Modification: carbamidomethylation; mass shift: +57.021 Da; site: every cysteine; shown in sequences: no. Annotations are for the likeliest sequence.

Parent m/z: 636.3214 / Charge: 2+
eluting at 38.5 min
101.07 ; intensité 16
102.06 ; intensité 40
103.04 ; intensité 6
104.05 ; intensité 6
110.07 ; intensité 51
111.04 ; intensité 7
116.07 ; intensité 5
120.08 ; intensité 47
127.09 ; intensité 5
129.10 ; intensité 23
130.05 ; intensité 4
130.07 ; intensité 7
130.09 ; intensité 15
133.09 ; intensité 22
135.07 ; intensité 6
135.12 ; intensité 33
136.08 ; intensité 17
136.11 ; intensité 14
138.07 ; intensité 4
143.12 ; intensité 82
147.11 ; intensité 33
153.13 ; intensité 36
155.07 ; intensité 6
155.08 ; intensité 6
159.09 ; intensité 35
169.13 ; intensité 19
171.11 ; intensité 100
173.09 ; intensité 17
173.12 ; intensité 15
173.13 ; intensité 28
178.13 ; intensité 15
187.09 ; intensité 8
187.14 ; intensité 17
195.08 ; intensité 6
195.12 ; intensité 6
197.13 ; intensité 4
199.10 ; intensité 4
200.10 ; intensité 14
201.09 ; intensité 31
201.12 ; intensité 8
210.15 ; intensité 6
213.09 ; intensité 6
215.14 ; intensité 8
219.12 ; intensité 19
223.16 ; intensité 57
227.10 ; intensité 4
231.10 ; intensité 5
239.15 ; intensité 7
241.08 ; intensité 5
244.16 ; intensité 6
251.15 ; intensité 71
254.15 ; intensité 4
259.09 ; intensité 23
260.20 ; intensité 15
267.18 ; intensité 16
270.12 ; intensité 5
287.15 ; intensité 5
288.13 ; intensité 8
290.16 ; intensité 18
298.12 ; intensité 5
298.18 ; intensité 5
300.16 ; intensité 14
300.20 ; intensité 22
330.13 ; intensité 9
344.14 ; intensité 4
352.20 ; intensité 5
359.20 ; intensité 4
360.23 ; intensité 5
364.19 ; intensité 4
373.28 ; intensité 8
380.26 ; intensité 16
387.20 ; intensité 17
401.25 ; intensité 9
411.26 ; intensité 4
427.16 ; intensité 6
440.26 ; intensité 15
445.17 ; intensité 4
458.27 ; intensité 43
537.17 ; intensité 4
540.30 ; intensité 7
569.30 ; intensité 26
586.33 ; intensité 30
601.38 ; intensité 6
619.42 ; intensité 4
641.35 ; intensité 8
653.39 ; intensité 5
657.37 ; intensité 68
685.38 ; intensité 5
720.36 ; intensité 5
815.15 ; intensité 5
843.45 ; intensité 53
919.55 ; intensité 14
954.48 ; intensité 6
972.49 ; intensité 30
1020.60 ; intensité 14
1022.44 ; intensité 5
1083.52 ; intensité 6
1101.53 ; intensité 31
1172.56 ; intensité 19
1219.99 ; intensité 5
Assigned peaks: 101.07 = imm Q; 102.06 = imm E; 120.08 = imm F; 135.12 = y1-H2O; 136.11 = y1-NH3; 143.12 = a2; 153.13 = y1; 159.09 = imm W; 171.11 = b2; 173.09 = int(AE-CO); 200.10 = int(AQ); 201.09 = int(AE); 231.10 = int(EE-CO); 241.08 = int(EE-H2O); 259.09 = int(EE); 300.16 = b3; 300.20 = y2; 330.13 = int(AEE); 401.25 = y3; 427.16 = int(EEW-H2O); 440.26 = y4-H2O; 445.17 = int(EEW); 458.27 = y4; 569.30 = y5-NH3; 586.33 = y5; 657.37 = y6; 843.45 = y7; 954.48 = y8-H2O; 972.49 = y8; 1083.52 = y9-H2O; 1101.53 = y9; 1172.56 = y10
Potential peptides:
  VAEEWAQGTFK[+6.0201] (99%)
Modifications: a heavy SILAC label on K11; Chemical formula: C52[13C]6H84N14O18; Calculated mass: 1270.6289 Da; Error: -0.5 ppm; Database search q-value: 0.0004; Protein: Argininosuccinate lyase (Asl, Q91YI0); Taxon: Mus musculus; Measured neutral mass: 1270.628 Da

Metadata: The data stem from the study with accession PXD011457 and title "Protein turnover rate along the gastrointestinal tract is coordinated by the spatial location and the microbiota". Sample source (organism): Mus musculus. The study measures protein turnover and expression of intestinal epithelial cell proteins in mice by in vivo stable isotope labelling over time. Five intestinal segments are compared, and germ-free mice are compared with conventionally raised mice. Epithelial cells were lysed in boiling SDS buffer, digested with LysC by FASP and fractionated by SAX into pH fractions. Mucus samples were prepared by FASP with guanidinium chloride. Analysis was by nanoLC-MS/MS on a Q Exactive. Recorded for this sample: treatment: germ-free. Fragment ions were generated by HCD.